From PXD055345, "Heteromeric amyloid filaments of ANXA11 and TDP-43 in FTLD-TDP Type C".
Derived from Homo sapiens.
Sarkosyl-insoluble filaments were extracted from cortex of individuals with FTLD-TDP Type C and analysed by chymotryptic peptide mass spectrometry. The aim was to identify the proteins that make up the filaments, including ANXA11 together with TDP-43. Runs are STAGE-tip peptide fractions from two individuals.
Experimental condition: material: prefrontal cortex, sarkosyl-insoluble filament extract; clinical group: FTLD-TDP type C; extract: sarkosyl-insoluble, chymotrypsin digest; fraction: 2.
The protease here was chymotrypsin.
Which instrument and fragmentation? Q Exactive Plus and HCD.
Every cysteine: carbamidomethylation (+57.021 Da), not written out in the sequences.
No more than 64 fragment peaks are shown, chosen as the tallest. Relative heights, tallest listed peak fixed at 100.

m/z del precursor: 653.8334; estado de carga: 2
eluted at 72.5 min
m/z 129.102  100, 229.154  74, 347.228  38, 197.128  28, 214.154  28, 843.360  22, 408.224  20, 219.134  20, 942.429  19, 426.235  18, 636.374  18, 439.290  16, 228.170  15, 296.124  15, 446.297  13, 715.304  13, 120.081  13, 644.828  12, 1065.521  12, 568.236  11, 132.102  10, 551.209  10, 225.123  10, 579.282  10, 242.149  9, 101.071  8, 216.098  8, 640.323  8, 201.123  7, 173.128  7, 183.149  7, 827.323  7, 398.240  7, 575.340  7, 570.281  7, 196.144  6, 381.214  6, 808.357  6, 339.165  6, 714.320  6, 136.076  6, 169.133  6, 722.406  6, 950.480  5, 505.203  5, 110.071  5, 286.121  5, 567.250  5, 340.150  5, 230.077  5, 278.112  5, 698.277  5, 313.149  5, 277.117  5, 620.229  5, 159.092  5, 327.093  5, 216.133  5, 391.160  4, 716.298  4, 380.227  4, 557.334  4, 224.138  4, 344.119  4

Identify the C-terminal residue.
L/I, leucine or isoleucine.

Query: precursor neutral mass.
Neutral mass: 1305.652 Da; formula: (m/z − 1.00728) × 2.

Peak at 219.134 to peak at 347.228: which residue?
The gap equals 128.094 and corresponds to lysine (K), which has a residue mass of 128.095.

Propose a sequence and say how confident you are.
  QLDNNFEVKSL | 99%

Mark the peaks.
  132.102 y(1)+
  219.134 y(2)+
  347.228 y(3)+
  446.297 y(4)+
  575.340 y(5)+
  722.406 y(6)+
  1065.521 y(9)+
  242.149 b(2)+
  201.123 y(2)-H2O+
  557.334 y(5)-H2O+
  224.138 b(2)-H2O+
  225.123 b(2)-NH3+
  339.165 b(3)-H2O+
  340.150 b(3)-NH3+
  567.250 b(5)-H2O+
  568.236 b(5)-NH3+
  714.320 b(6)-H2O+
  715.304 b(6)-NH3+
  843.360 b(7)-H2O+
  942.429 b(8)-H2O+
  579.282 b(10)-H2O++
  101.071 a(1)+
  214.154 a(2)+
  644.828 prec-H2O++
  344.119 int. DNN
  391.160 int. NFE
  505.203 int. NNFE
  120.081 imm F

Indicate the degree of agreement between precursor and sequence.
The error is -3.2 ppm relative to the theoretical m/z of 653.8355.